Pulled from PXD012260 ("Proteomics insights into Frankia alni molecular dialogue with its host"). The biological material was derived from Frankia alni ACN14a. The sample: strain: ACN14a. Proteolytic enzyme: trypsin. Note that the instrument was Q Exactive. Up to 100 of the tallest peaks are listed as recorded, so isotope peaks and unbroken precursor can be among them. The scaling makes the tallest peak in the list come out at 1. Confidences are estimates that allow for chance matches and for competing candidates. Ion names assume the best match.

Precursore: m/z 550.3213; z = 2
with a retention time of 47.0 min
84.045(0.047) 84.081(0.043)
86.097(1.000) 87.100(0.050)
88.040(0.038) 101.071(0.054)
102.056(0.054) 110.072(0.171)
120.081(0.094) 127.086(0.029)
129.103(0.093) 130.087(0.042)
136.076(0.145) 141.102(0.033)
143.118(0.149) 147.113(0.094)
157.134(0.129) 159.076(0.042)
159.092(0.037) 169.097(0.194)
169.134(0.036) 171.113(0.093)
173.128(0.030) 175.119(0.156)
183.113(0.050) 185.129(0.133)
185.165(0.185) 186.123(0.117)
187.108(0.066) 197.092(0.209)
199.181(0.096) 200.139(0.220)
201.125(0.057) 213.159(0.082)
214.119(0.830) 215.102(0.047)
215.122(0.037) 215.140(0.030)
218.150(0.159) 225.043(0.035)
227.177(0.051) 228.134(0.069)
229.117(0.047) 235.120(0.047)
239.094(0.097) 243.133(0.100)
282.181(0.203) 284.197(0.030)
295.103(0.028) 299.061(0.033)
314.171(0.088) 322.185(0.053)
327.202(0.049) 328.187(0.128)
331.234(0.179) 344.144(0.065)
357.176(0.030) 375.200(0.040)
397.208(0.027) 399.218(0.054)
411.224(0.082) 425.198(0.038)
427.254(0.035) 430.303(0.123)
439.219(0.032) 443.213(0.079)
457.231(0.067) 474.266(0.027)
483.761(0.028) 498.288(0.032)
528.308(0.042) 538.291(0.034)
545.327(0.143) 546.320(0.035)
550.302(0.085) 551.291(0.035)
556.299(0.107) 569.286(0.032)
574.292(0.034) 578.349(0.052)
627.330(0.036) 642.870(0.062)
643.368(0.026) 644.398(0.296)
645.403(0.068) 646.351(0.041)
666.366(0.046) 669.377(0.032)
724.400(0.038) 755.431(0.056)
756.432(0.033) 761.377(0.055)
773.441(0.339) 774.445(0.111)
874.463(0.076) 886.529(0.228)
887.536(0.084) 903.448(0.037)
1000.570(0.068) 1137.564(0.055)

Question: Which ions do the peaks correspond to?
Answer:
  147.113 y1
  218.150 y2
  331.234 y3
  430.303 y4
  545.327 y5
  644.398 y6
  773.441 y7
  886.529 y8
  1000.570 y9
  214.119 b2
  327.202 b3
  129.103 y1-H2O
  130.087 y1-NH3
  200.139 y2-H2O
  201.125 y2-NH3
  528.308 y5-NH3
  755.431 y7-H2O
  197.092 b2-NH3
  439.219 b4-NH3
  538.291 b5-NH3
  186.123 a2
  157.134 LA-CO internal
  185.129 LA internal
  185.165 VL-CO internal
  187.108 VD-CO internal
  213.159 VL internal
  215.102 VD internal
  215.140 IE-CO internal
  228.134 NI internal
  229.117 EV internal
  243.133 IE internal
  284.197 VLA internal
  314.171 VDV internal
  328.187 DVL internal
  344.144 EVD internal
  357.176 NIE internal
  427.254 VDVL internal
  443.213 EVDV internal
  457.231 IEVD internal
  84.045 Imm-E-H2O
  84.081 Imm-K-NH3
  86.097 Imm-L/I
  88.040 Imm-D
  102.056 Imm-E
  87.100 Imm-L/I+i
  215.122 b2+i
  645.403 y6+i
  756.432 y7-H2O+i
  774.445 y7+i
  887.536 y8+i

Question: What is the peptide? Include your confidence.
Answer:
1. VNIEVDVLAK, confident

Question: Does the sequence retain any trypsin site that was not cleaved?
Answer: There are none.

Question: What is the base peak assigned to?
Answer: That's Imm-L/I at m/z 86.097, in other words the immonium ion of leucine or isoleucine.